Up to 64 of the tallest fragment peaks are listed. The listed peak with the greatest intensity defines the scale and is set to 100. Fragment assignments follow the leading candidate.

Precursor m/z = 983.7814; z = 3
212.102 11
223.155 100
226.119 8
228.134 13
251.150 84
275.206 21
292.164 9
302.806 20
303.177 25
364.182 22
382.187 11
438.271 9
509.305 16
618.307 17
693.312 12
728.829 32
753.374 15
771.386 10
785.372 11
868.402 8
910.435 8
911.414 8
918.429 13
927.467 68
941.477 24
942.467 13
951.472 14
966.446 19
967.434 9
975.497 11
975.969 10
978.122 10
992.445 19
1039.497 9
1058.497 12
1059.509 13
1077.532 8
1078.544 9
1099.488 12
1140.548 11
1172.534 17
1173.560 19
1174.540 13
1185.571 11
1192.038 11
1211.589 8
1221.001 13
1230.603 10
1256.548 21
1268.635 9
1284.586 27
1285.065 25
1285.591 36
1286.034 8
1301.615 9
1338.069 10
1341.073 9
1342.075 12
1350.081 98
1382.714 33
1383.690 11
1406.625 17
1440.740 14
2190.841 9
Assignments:
223.16: a2
1350.08: y22^2
251.15: b2
1284.59: y21^2
364.18: b3-H2O
275.21: y2
1256.55: b21^2
966.45: b9
992.45: y15^2
1406.63: y23^2
509.31: y4
753.37: y6
1221.00: b20^2
382.19: b3
1192.04: y19^2
1338.07: b22^2
978.12: parent-NH3^3
292.16: int. YK
1341.07: y22-H2O^2
438.27: y3
868.40: y7
Peptide call: HIMGQNVADYMRYLMEEDEDAYKK, probability 0.90
PTMs: none
Theoretical neutral mass: 2948.3143 Da
Precursor mass error: +2.7 ppm
Intensity explained: 45%
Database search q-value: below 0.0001
Protein: Large ribosomal subunit protein uL18 (Rpl5, P47962)
Neutral mass: 2948.322 Da
Residues the ladder does not order: G4-Q5, N6-D9, Y10-E17, E19-D20

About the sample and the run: The sample was prepared from Mus musculus. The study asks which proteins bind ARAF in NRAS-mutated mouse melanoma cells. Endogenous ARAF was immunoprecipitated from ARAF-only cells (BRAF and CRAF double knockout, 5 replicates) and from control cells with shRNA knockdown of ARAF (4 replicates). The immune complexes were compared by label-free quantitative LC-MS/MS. Recorded for this sample: strain: NRAS-mutated mouse melanoma cells; material: cultured melanoma cells; medium: HAM F-12 with 10% fetal bovine serum; extract: anti-ARAF immunoprecipitation, on-bead tryptic digest. The proteins had been digested by trypsin. These are HCD spectra acquired on Q Exactive HF-X.